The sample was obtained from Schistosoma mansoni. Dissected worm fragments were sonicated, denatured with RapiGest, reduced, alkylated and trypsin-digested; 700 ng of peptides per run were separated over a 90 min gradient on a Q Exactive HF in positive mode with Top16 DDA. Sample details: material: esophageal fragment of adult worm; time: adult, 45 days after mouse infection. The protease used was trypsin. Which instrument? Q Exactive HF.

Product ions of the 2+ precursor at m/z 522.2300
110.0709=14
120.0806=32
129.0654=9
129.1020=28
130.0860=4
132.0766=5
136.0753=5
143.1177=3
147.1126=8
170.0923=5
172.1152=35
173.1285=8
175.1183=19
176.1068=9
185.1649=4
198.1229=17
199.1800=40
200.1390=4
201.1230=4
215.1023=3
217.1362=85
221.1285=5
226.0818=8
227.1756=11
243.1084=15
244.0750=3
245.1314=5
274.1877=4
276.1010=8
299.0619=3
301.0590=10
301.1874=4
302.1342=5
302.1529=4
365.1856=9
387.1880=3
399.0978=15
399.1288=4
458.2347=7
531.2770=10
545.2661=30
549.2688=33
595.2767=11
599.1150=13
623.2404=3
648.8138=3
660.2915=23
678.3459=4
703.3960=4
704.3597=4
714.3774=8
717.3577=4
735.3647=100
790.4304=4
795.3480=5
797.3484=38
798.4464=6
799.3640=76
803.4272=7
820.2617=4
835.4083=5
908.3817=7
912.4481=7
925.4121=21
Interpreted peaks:
147.1126	y1 +K
365.1856	y3 +MS
549.2688	y5 +PS
795.3480	y7 +MD
129.1020	y1-H2O
130.0860	y1-NH3
221.1285	a2
120.0806	imm F
Matches:
  FTMDPSMSK, probability 0.90
Mods: none | Chemical formula: C44H70N10O15S2 | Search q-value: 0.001 | Protein: Valine--tRNA ligase (A0A3Q0KJL0) | Neutral mass: 1042.445 Da
Probable co-eluting peptide: MIGFTEM(ox)AK [z=2] - b2 245.1314, b3 302.1529, y5 595.2767, y7 799.3640, y8 912.4481